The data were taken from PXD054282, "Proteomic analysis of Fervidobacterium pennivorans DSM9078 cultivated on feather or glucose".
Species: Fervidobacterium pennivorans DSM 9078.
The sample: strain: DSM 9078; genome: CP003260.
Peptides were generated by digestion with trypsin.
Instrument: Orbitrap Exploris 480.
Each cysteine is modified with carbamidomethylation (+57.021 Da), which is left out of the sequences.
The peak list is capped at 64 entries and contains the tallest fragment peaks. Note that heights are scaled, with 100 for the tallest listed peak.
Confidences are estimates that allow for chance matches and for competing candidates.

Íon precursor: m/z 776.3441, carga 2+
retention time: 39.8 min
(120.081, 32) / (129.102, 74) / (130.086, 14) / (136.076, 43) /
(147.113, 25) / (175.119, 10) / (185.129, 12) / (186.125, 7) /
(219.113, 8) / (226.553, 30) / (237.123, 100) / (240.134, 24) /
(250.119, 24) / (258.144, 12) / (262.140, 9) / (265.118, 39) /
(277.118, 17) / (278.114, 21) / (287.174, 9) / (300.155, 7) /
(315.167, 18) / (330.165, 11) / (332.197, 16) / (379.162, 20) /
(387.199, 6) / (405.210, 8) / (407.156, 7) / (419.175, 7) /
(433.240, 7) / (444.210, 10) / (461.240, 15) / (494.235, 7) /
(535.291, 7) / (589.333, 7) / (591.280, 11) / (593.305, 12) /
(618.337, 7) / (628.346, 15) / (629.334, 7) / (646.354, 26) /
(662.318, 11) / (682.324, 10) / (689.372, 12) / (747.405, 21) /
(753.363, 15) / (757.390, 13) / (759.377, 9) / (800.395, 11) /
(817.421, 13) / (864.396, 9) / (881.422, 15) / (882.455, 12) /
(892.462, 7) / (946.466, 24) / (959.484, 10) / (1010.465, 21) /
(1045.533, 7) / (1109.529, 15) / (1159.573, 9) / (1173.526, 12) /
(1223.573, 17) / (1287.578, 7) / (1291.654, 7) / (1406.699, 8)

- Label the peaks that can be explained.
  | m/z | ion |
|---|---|
| 147.11 | y_1 +K |
| 535.29 | y_4 +M(ox)QL |
| 682.32 | y_5 +M(ox) |
| 753.36 | y_6 +A |
| 881.42 | y_7 +Q |
| 1010.47 | y_8 +E |
| 1173.53 | y_9 +Y |
| 1287.58 | y_10 +N |
| 265.12 | b_2 +TY |
| 379.16 | b_3 +N |
| 129.10 | y_1-H2O |
| 130.09 | y_1-NH3 |
| 817.42 | y_7-CH4SO |
| 864.40 | y_7-NH3 |
| 946.47 | y_8-CH4SO |
| 1109.53 | y_9-CH4SO |
| 1223.57 | y_10-CH4SO |
| 237.12 | a_2 |
| 407.16 | internal NYE |
| 136.08 | immonium Y |

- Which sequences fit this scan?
  TYNYEQAM(ox)M(ox)QLK
ID confidence: very high

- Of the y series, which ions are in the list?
  y1, y4, y5, y6, y7, y8, y9 and y10.